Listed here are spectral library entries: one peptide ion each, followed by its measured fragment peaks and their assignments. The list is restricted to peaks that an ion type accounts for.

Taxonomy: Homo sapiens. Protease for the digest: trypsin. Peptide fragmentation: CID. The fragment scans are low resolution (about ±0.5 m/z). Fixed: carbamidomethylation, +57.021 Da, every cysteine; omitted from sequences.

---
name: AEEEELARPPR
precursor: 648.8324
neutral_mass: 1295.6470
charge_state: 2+
mass_to_charge: [352.2, 355.4, 369.2, 370.2, 419.9, 475.4, 484.5, 508.3, 539.9, 549.0, 579.4, 580.3, 596.6, 613.4, 640.0, 692.4, 821.5, 928.4, 929.4]
ab: [9, 19, 38, 11, 34, 9, 42, 11, 17, 100, 20, 7, 12, 11, 19, 10, 8, 48, 22]
ann: ["y3-NH3", "y6²⁺", "y3", "y3 13C", "y7²⁺", "y8-H2O²⁺", "y8²⁺", "y4-NH3", "y9-H2O²⁺", "y9²⁺", "y5-NH3", "y5-NH3 13C", "y5", "y10²⁺", "p-H2O²⁺", "y6-NH3", "y7-NH3", "b8", "b8 13C"]
Match probability: 99%